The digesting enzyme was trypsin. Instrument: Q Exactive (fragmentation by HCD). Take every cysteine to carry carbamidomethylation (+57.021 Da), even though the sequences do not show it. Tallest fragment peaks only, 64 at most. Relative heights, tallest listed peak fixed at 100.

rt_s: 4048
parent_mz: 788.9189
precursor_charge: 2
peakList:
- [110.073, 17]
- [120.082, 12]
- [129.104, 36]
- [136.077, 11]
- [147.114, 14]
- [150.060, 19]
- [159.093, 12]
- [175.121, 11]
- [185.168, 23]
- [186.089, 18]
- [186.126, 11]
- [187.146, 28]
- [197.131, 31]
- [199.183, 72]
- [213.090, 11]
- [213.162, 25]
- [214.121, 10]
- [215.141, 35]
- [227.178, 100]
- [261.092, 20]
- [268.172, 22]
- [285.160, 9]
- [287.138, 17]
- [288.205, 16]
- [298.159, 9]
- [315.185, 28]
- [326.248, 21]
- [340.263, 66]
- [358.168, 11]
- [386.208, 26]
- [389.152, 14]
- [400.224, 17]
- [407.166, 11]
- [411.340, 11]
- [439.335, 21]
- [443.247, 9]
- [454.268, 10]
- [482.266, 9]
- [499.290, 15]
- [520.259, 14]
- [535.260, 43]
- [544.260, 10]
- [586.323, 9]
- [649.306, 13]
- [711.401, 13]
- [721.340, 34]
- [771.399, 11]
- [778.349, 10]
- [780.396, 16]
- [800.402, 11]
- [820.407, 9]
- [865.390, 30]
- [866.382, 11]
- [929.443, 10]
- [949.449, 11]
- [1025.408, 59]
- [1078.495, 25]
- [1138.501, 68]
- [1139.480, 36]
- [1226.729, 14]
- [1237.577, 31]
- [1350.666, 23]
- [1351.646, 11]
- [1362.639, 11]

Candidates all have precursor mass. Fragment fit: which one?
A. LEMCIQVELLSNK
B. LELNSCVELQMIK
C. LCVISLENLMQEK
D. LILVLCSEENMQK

Option D. Matches (b and y ions) = 1 for A, 1 for B, 2 for C and 11 for D.

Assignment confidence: 0.99
Annotated peaks: 147.114 (y1) | 520.259 (y4) | 649.306 (y5) | 778.349 (y6) | 865.390 (y7) | 1025.408 (y8) | 1138.501 (y9) | 1237.577 (y10) | 1350.666 (y11) | 227.178 (b2) | 340.263 (b3) | 439.335 (b4) | 129.104 (y1-H2O) | 199.183 (a2) | 411.340 (a4) | 780.396 (prec-NH3 2+) | 326.248 (int(ILV))